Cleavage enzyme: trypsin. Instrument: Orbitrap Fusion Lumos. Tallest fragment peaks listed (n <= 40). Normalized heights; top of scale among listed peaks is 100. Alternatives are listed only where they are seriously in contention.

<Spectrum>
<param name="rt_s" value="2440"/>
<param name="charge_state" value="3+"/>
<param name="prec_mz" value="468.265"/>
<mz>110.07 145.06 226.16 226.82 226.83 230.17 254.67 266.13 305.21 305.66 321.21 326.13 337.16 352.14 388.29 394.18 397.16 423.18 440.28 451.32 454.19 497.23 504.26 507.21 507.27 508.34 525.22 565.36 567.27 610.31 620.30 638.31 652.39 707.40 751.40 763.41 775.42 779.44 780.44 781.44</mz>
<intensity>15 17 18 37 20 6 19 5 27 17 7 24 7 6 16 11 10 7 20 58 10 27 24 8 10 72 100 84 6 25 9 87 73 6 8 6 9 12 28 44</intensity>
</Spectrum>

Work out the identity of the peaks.
451.32 y1 +K(tmtpro) | 226.16 y1^2 | 508.34 y2 +G | 254.67 y2^2 | 565.36 y3 +G | 652.39 y4 +S | 326.13 b3 +MGH | 397.16 b4 +A | 454.19 b5 +G | 525.22 b6 +A | 638.31 b7 +I | 751.40 b8 +I | 507.21 b6-H2O | 620.30 b7-H2O | 497.23 a6 | 610.31 a7 | 145.06 int. SG | 266.13 int. GHA | 337.16 int. HAGA | 110.07 immonium H | 305.21 tag ion

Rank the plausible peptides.
#1 MGHAGAIISGGK(tmtpro)	99%

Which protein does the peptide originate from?
Succinate--CoA ligase [ADP-forming] subunit alpha (sucD, Q6MGW0), residues 245 to 256.

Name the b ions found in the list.
b3, b4, b5, b6, b7 and b8.

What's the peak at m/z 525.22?
m/z: 525.22 | Ion: b6 | Description: the first 6 residues (MGHAGA), charge 1+